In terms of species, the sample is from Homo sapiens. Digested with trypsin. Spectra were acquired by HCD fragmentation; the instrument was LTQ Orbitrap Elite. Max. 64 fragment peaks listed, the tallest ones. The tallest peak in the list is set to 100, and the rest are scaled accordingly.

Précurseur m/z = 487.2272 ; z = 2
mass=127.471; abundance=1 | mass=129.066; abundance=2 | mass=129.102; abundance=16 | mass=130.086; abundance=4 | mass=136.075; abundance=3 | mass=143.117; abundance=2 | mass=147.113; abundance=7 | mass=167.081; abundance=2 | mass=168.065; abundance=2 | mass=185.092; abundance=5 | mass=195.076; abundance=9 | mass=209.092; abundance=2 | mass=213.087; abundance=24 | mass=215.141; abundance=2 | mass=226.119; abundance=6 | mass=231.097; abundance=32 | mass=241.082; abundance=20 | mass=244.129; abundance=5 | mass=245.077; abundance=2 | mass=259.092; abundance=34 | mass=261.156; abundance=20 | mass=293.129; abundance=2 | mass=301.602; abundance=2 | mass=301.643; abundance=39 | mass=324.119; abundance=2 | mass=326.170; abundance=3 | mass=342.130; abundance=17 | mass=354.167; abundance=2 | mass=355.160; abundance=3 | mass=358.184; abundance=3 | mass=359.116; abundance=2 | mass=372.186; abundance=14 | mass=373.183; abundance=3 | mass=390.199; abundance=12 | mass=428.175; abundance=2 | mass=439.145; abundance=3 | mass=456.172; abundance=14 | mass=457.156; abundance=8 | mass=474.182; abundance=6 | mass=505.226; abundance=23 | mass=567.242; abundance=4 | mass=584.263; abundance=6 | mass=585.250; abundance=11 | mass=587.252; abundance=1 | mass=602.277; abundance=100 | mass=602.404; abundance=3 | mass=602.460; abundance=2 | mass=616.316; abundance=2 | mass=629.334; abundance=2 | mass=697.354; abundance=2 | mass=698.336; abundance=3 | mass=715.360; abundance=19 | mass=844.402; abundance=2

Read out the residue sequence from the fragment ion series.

Precursor: m/z 487.2272; charge: 2+; neutral mass: 972.440 Da.

y series, reading in from the C-terminus, initial value water plus a proton (19.018):
y1 147.113: +128.095 = K
y2 261.156: +114.043 = N
y3 390.199: +129.043 = E
y4 505.226: +115.027 = D
y5 602.277: +97.051 = P
y6 715.360: +113.083 = L/I
y7 844.402: +129.042 = E
Step from the last y ion to MH+: 129.05 = E

The spectrum matches EELPDENK, whose calculated mass is 972.440 Da. The steps do not tell L from I, so the letters chosen there are not shown by the ladders.

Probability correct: 0.99
Ion assignments: 129.102 = y1-18; 130.086 = y1-17; 147.113 = y1; 185.092 = int(PD-28); 213.087 = int(PD); 231.097 = a2; 241.082 = b2-18; 244.129 = y2-17; 245.077 = int(DE); 259.092 = b2; 261.156 = y2; 293.129 = y5-17^2; 301.643 = y5^2; 324.119 = int(PDE-18); 326.170 = int(LPD); 342.130 = int(PDE); 354.167 = b3-18; 358.184 = y6^2; 372.186 = y3-18; 390.199 = y3; 456.172 = int(PDEN); 505.226 = y4; 585.250 = y5-17; 602.277 = y5; 697.354 = y6-18; 698.336 = y6-17; 715.360 = y6; 844.402 = y7